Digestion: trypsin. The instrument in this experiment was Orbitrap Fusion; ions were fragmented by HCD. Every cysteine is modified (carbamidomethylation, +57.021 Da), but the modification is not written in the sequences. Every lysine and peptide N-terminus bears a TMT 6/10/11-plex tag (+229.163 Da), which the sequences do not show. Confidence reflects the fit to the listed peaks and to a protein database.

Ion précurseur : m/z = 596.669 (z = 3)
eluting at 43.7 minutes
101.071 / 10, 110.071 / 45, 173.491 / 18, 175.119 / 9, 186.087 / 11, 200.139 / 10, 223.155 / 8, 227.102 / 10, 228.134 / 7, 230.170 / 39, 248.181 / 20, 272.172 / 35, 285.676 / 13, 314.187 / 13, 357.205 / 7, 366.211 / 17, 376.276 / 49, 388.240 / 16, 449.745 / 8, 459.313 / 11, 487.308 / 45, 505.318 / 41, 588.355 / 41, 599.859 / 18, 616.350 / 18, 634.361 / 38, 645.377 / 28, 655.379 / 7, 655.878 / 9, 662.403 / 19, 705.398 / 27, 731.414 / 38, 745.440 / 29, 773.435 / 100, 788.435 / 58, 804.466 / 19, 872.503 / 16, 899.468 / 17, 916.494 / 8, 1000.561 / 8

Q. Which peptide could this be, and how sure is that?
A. GTVTGQVQGPEEK
Confidence: firm
Competing matches: n/a

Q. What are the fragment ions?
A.
101.071,immonium Q
186.087,internal-GQ
200.139,internal-QV-28
227.102,internal-PE
228.134,internal-QV
230.170,cleaved tag
357.205,y4-18^2+
366.211,y4^2+
376.276,y1
388.240,b2
449.745,y6-18^2+
459.313,a3
487.308,b3
505.318,y2
588.355,b4
616.350,y3-18
634.361,y3
645.377,b5
731.414,y4
745.440,a6
773.435,b6
788.435,y5
872.503,b7
899.468,y6-17
916.494,y6
1000.561,b8